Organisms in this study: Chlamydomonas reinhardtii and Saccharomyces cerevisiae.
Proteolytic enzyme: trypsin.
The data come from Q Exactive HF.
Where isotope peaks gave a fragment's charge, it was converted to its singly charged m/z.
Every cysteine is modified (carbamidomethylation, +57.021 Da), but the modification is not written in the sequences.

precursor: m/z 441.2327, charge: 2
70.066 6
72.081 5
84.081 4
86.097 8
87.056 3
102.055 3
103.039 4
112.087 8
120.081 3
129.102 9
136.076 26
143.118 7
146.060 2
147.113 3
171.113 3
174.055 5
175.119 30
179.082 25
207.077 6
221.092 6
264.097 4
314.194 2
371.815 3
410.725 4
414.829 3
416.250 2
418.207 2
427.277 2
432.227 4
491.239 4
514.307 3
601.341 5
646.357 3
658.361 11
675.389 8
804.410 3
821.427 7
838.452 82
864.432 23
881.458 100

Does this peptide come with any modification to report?
Yes. Present: carbamylation on the N-terminus.

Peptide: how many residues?
It has 7 residues.

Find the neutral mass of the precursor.
880.451 Da, from (m/z − 1.00728) × 2.

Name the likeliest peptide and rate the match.
[Carbamyl]-YGSSLRR
Certainty: 0.90
Competing matches: none

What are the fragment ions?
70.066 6 ?
72.081 5 ?
84.081 4 ?
86.097 8 imm L/I
87.056 3 ?
102.055 3 ?
103.039 4 ?
112.087 8 imm R-NH3
120.081 3 ?
129.102 9 ?
136.076 26 imm Y
143.118 7 ?
146.060 2 ?
147.113 3 ?
171.113 3 ?
174.055 5 ?
175.119 30 y1
179.082 25 a1
207.077 6 b1
221.092 6 ?
264.097 4 b2
314.194 2 y2-NH3
371.815 3 ?
410.725 4 ?
414.829 3 ?
416.250 2 ?
418.207 2 ?
427.277 2 y3-NH3
432.227 4 precursor-H2O^2
491.239 4 ?
514.307 3 y4-NH3
601.341 5 y5-NH3
646.357 3 ?
658.361 11 y6-NH3
675.389 8 y6
804.410 3 ?
821.427 7 ?
838.452 82 ?
864.432 23 ?
881.458 100 precursor

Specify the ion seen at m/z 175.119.
Ion y1 is the peak at m/z 175.119: the last residue (R), charge 1+.